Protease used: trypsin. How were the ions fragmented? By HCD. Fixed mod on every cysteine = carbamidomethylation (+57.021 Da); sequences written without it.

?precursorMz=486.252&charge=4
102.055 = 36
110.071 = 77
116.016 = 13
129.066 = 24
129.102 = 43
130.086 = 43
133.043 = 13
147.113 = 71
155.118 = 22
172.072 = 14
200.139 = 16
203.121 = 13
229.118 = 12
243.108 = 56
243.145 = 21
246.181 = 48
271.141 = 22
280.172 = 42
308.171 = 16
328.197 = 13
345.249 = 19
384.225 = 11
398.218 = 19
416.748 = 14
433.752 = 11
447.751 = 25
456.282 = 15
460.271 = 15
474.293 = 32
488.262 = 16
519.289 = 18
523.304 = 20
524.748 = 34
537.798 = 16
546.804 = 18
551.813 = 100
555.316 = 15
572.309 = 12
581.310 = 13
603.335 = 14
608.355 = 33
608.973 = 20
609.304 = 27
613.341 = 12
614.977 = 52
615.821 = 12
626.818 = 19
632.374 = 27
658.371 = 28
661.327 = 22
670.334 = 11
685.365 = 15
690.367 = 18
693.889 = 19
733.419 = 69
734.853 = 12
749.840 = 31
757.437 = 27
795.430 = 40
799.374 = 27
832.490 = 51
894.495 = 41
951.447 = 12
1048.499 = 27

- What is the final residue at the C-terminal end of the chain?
  Lysine, written K.

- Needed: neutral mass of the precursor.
  1940.979 Da [(m/z − 1.00728) × 4].

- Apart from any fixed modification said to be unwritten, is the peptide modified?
  No.

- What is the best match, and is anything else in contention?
  VMRTVGIHPTCSEEVVK
Est. probability: 99%

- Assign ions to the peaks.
  147.113 y1, 246.181 y2, 345.249 y3, 474.293 y4, 603.335 y5, 690.367 y6, 951.447 y8, 1048.499 y9, 524.748 y9^2+, 614.977 y16^3+, 488.262 b4, 757.437 b7, 894.495 b8, 447.751 b8^2+, 546.804 b10^2+, 626.818 b11^2+, 670.334 b12^2+, 734.853 b13^2+, 799.374 b14^2+, 129.102 y1-H2O, 130.086 y1-NH3, 456.282 y4-H2O, 537.798 b10-H2O^2+, 661.327 b12-H2O^2+, 203.121 a2, 460.271 a4, 229.118 int EV, 308.171 int GIH, 102.055 E immonium, 110.071 H immonium, 133.043 C(cam) immonium

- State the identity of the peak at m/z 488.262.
  m/z 488.262 is due to b4, that is, the first 4 residues (VMRT), charge 1+.